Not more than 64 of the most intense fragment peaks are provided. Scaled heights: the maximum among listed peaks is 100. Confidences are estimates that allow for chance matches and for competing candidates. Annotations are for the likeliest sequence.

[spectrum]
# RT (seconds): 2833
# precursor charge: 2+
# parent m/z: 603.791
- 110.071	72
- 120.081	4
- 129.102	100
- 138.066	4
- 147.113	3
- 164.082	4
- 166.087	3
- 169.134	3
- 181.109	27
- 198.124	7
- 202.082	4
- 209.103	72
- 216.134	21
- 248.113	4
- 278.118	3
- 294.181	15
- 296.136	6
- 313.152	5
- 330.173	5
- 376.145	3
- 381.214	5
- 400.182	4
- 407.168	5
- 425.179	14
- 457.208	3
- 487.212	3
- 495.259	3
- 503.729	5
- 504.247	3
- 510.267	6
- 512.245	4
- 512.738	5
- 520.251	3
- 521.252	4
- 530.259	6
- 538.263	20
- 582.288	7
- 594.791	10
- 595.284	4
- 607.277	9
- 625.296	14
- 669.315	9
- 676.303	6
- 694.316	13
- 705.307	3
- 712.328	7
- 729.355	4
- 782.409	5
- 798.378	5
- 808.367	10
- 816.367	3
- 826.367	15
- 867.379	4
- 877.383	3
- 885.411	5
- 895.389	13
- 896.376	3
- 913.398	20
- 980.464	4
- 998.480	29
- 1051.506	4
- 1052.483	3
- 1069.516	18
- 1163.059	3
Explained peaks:
| m/z | ion |
|---|---|
| 166.09 | y1 +F |
| 294.18 | y2 +K |
| 381.21 | y3 +S |
| 495.26 | y4 +N |
| 582.29 | y5 +S |
| 669.32 | y6 +S |
| 782.41 | y7 +L |
| 998.48 | y9 +SE |
| 1069.52 | y10 +A |
| 209.10 | b2 +HA |
| 296.14 | b3 +S |
| 425.18 | b4 +E |
| 538.26 | b5 +L |
| 625.30 | b6 +S |
| 313.15 | b6^2 |
| 712.33 | b7 +S |
| 826.37 | b8 +N |
| 913.40 | b9 +S |
| 457.21 | b9^2 |
| 521.25 | b10^2 +K |
| 980.46 | y9-H2O |
| 1051.51 | y10-H2O |
| 1052.48 | y10-NH3 |
| 407.17 | b4-H2O |
| 520.25 | b5-H2O |
| 607.28 | b6-H2O |
| 694.32 | b7-H2O |
| 808.37 | b8-H2O |
| 895.39 | b9-H2O |
| 896.38 | b9-NH3 |
| 512.25 | b10-H2O^2 |
| 512.74 | b10-NH3^2 |
| 181.11 | a2 |
| 510.27 | a5 |
| 798.38 | a8 |
| 885.41 | a9 |
| 594.79 | p-H2O^2 |
| 595.28 | p-NH3^2 |
| 198.12 | SK-H2O internal |
| 202.08 | SN internal |
| 216.13 | SK internal |
| 376.15 | SSNS internal |
| 110.07 | imm(H) |
| 120.08 | imm(F) |
Putative IDs:
  HASELSSNSKF, probability 0.99
Calculated mass: 1205.5677 Da | Matched intensity: 75% | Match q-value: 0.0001 | Order taken from the database: none

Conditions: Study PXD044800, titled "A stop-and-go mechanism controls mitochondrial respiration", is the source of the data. Sample organism: Saccharomyces cerevisiae. The sample: material: mitochondria. Proteins were digested with trypsin. Acquisition was done on Orbitrap Exploris 480.